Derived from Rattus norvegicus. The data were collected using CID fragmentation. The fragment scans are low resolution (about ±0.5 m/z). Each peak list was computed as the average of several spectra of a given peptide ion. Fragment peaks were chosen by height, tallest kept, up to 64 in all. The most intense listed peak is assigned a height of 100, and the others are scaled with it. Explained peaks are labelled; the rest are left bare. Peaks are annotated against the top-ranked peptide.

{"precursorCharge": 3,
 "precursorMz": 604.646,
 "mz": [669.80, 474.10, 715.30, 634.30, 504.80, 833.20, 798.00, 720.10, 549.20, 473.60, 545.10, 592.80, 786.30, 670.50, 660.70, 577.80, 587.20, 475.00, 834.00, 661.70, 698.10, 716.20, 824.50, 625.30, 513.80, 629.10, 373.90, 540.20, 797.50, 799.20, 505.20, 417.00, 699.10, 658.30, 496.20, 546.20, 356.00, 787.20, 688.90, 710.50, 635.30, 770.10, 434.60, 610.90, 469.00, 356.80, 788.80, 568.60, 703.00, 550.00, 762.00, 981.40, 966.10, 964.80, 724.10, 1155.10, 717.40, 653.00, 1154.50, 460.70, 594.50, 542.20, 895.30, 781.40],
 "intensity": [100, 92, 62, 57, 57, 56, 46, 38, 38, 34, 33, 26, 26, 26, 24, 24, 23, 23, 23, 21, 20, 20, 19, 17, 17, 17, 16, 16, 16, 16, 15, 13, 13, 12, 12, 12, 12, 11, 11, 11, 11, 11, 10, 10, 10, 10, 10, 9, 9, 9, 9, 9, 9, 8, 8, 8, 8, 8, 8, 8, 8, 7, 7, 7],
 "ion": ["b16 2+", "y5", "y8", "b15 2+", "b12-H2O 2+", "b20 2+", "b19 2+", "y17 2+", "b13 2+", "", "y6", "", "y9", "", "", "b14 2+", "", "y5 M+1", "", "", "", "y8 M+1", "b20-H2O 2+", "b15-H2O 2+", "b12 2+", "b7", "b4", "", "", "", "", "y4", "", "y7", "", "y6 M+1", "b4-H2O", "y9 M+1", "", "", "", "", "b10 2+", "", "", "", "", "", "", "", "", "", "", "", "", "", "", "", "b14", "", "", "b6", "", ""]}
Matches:
- QSSAPASPAASAAGLAGQAAK - secure, 99%
Mods: none; Chemical formula: C75H126N24O28; Share of listed intensity explained: 63%; Source protein: Calcium/calmodulin-dependent protein kinase type II subunit gamma (Camk2g, P11730); Location: 319-339; Species: Rattus norvegicus